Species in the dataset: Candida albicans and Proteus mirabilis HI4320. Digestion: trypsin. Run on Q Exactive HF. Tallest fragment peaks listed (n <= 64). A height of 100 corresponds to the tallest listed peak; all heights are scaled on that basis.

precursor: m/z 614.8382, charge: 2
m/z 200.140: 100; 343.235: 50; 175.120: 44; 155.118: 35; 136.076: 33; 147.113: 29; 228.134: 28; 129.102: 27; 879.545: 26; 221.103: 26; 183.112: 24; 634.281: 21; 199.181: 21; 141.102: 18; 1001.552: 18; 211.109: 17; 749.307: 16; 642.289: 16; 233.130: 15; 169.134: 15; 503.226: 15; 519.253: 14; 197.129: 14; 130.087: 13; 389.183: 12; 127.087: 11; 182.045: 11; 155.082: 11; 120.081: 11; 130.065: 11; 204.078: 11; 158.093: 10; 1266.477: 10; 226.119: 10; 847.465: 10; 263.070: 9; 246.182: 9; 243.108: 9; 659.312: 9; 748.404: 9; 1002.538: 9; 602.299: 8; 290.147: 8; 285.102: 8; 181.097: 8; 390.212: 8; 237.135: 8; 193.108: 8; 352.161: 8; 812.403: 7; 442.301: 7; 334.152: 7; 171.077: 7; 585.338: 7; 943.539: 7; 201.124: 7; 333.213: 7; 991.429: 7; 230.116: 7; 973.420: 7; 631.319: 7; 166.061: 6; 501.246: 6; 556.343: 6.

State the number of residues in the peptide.
Length: 11 residues.

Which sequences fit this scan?
NIGPYQNVPVK
Confidence in the match: confident

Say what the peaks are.
m/z 200.140: a2
m/z 343.235: y3
m/z 136.076: imm(Y)
m/z 147.113: y1
m/z 228.134: b2
m/z 129.102: y1-H2O
m/z 1001.552: y9
m/z 211.109: b2-NH3
m/z 503.226: PYQN internal
m/z 130.087: y1-NH3
m/z 389.183: PYQ internal
m/z 847.465: y7
m/z 246.182: y2
m/z 442.301: y4
m/z 556.343: y5
Further peaks fit a co-eluting peptide: LIDVHC(cam)DEIDDEQSR (3+, m/z 615.28): y1 175.120, y3 390.212, y4 519.253, y5 634.281, y6 749.307, y8 991.429